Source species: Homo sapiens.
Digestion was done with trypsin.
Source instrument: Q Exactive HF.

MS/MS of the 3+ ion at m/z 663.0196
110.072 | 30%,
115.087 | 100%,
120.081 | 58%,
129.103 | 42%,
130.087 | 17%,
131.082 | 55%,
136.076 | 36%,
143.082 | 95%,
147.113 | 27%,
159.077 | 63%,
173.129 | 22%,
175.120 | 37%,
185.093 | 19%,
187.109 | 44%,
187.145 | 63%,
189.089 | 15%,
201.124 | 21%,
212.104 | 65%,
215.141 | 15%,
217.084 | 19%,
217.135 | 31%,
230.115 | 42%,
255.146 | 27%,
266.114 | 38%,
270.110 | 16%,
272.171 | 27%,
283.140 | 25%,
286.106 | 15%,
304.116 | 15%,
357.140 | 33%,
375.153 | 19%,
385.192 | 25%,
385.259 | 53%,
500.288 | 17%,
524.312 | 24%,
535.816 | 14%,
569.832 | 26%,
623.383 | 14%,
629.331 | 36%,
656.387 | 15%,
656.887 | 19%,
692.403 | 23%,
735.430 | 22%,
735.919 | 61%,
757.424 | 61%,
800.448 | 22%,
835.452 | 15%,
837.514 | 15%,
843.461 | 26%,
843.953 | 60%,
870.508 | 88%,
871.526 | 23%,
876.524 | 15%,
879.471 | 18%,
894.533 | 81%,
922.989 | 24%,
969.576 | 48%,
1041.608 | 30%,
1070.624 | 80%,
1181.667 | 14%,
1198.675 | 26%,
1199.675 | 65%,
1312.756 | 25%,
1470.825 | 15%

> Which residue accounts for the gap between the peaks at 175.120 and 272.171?
The spacing comes out at 97.051. That corresponds to proline (P), residue mass 97.053.

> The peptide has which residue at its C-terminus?
Arginine, written R.

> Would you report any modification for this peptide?
The answer is yes: deamidation on Q10.

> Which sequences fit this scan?
AASASESALQ[Deamidated]TVIKEDLPR
Confidence: confident, 98%

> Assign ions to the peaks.
a2 at 115.087 | internal AS-28 at 131.082 | b2 at 143.082 | internal AS at 159.077 | internal TV-28 at 173.129 | y1 at 175.120 | internal SE-28 at 189.089 | internal TV at 201.124 | b3-18 at 212.104 | internal SE at 217.084 | b3 at 230.115 | y2-17 at 255.146 | y2 at 272.171 | b4-18 at 283.140 | internal SES-18 at 286.106 | internal SES at 304.116 | internal SASE at 375.153 | y3 at 385.259 | y4 at 500.288 | y9(2+) at 535.816 | y5 at 629.331 | y11(2+) at 656.887 | y12(2+) at 692.403 | y13(2+) at 735.919 | y6 at 757.424 | y14(2+) at 800.448 | y15-17(2+) at 835.452 | y15(2+) at 843.953 | y7 at 870.508 | y16(2+) at 879.471 | y17(2+) at 922.989 | y8 at 969.576 | y9 at 1070.624 | y10-18 at 1181.667 | y10 at 1199.675 | y11 at 1312.756 | y13 at 1470.825

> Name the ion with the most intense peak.
The ion a2 accounts for m/z 115.087: the first 2 residues (AA), charge 1+, minus CO.